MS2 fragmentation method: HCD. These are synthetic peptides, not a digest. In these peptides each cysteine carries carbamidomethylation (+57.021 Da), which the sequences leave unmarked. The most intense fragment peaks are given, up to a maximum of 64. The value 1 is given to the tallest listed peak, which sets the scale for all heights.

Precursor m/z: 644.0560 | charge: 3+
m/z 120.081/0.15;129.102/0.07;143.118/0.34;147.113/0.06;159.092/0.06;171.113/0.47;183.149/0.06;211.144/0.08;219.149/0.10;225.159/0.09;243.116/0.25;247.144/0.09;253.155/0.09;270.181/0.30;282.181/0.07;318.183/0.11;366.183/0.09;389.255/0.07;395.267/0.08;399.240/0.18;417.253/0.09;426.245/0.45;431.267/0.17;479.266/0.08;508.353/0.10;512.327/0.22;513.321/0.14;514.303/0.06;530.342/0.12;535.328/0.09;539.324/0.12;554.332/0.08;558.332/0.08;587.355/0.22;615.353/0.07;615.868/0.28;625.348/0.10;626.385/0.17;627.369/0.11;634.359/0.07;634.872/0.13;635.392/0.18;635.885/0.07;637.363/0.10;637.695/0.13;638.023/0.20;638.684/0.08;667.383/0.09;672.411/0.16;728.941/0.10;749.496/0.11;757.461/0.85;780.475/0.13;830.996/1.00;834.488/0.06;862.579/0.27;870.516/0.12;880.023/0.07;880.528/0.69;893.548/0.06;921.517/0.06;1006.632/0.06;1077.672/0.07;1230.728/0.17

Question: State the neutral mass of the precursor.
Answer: From (m/z − 1.00728) × 3 we get 1929.146 Da.

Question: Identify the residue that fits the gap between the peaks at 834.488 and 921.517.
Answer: A difference of 87.029 is observed; it matches serine (S), residue mass 87.032.

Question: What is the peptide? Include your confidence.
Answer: AVVFGLLPVLSWLPKYK
Match confidence: 0.99

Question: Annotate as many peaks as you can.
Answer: 120.081 imm F; 129.102 y1-H2O+; 143.118 a2+; 147.113 y1+; 159.092 imm W; 171.113 b2+; 183.149 internal LP-CO; 211.144 internal LP; 219.149 internal VF-CO; 247.144 internal VF; 270.181 b3+; 318.183 internal FGL; 389.255 a4+; 399.240 b4-H2O+; 417.253 b4+; 431.267 internal FGLL; 535.328 y4+; 554.332 y14+++; 558.332 y9-H2O++; 587.355 b6+; 615.868 y10++; 672.411 y11++; 728.941 y12++; 757.461 y13++; 830.996 y14++; 834.488 y6+; 880.528 y15++; 921.517 y7+; 1230.728 y10+